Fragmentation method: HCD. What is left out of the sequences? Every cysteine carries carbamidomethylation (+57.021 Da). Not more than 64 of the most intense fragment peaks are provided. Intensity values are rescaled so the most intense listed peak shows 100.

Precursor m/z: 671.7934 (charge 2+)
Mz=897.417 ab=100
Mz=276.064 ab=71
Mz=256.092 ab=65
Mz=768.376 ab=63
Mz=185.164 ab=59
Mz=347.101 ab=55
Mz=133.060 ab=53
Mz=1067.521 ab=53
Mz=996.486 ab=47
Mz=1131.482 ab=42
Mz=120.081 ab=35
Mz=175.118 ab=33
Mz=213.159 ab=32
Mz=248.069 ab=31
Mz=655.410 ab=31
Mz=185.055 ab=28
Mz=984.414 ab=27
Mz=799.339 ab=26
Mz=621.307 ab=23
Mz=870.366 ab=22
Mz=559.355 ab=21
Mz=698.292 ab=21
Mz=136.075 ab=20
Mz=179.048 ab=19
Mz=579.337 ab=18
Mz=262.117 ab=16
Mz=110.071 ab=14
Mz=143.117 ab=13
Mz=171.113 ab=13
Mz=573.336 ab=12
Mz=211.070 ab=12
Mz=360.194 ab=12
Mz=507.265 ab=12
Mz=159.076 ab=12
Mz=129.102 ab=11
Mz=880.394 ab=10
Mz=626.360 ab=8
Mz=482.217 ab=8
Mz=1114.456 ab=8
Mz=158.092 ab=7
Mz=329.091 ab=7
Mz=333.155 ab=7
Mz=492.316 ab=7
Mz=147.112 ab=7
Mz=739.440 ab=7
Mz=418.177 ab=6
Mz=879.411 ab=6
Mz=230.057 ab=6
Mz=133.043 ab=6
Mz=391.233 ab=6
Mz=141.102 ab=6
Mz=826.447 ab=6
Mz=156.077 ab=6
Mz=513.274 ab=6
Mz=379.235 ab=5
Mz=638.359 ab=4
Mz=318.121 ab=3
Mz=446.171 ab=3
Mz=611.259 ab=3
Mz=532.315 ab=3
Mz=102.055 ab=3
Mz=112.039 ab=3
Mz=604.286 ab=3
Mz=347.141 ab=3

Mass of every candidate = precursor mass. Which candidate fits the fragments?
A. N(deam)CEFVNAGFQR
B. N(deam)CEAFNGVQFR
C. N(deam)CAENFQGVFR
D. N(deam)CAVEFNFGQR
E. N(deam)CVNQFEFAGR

N(deam)CAVEFNFGQR (D). A count of matched b and y ions gives 4 for A, 3 for B, 5 for C, 11 for D and 3 for E.

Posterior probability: 99%
Fragment ions: y1 (175.118), y3 (360.194), y4 (507.265), y5 (621.307), y6 (768.376), y7 (897.417), y8 (996.486), y9 (1067.521), b2 (276.064), b3 (347.101), b4 (446.171), y1-NH3 (158.092), y5-NH3 (604.286), y7-H2O (879.411), y7-NH3 (880.394), b3-H2O (329.091), a2 (248.069), a4 (418.177), internal AV-CO (143.117), internal AV (171.113), internal FN (262.117), internal FGQ (333.155), E immonium (102.055), F immonium (120.081), C(cam) immonium (133.043)